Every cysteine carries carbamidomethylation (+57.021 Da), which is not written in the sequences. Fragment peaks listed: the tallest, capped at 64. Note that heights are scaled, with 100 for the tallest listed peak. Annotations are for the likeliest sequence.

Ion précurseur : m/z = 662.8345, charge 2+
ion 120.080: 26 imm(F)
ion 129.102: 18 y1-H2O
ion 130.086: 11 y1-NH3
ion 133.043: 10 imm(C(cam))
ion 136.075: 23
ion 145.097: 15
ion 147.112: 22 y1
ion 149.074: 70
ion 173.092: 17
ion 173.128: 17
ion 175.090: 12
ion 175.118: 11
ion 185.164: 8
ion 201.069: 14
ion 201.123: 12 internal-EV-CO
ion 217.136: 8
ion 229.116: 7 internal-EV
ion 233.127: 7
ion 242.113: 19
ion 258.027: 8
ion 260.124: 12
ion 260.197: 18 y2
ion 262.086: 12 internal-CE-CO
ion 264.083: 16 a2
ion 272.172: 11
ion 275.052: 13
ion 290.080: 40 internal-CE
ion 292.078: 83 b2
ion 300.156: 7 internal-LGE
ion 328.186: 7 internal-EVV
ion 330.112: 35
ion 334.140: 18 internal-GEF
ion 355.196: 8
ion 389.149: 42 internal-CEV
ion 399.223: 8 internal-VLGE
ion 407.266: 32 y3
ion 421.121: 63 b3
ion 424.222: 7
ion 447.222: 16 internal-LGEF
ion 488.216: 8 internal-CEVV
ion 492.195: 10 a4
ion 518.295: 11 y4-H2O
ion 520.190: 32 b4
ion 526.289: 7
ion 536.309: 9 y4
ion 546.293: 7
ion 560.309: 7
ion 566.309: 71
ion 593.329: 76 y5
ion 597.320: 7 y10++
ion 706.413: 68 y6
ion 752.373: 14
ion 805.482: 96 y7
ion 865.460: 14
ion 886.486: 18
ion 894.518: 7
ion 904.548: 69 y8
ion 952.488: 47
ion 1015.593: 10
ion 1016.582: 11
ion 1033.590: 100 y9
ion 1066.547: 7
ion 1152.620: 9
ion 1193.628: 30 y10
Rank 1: MCEVVLGEFLK (0.99)
Modified residues: only the fixed ones
Molecular formula: C59H97N13O17S2
Mass error: -1.7 ppm
Share of listed intensity explained: 64%
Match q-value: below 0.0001
Protein: Protein VAC14 homolog (VAC14, Q08AM6)
Position in protein: 235-245
Precursor neutral mass: 1323.654 Da

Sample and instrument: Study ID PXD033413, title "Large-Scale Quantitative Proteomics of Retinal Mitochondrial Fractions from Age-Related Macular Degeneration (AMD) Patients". The biological material was derived from Homo sapiens. Sample details: material: retinal pigment epithelium, organelle-enriched fraction; clinical group: early AMD (Minnesota Grading System stage 2). The enzyme used for digestion was trypsin. Data acquired on Orbitrap Fusion Lumos.